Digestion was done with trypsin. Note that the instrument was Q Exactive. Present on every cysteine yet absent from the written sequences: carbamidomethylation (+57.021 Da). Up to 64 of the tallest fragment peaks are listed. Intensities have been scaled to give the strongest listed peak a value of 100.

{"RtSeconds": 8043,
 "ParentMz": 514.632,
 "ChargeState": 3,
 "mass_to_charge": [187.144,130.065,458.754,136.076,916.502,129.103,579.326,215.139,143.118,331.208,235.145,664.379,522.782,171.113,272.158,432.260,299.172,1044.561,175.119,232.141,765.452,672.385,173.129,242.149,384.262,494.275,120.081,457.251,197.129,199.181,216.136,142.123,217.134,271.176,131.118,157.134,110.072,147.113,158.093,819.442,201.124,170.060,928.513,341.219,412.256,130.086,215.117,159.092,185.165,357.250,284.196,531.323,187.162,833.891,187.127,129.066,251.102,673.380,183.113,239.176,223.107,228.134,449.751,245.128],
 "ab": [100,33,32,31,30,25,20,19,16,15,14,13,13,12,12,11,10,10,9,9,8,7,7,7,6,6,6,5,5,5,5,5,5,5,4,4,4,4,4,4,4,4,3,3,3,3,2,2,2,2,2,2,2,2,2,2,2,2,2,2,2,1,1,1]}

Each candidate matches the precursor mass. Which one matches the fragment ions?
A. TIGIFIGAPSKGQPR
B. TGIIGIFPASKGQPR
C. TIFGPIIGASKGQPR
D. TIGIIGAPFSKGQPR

The answer is D, TIGIIGAPFSKGQPR. Matched fragment ions of the b and y series: 7 for A, 6 for B, 5 for C and 13 for D.

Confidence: 0.99
Peak labels: F immonium = 120.08 | internal GA = 129.07 | internal IG-CO = 143.12 | y1-NH3 = 158.09 | internal IG = 171.11 | y1 = 175.12 | a2 = 187.14 | b2-H2O = 197.13 | b2 = 215.14 | internal SK = 216.14 | internal PF-CO = 217.13 | internal IGA = 242.15 | internal PF = 245.13 | b3 = 272.16 | internal IGI = 284.20 | internal GIIG = 341.22 | y8-H2O 2+ = 449.75 | y4 = 457.25 | y8 2+ = 458.75 | y9 2+ = 494.28 | y10 2+ = 522.78 | y11 2+ = 579.33 | y13 2+ = 664.38 | y6 = 672.39 | y7 = 819.44 | y8 = 916.50 | y10 = 1044.56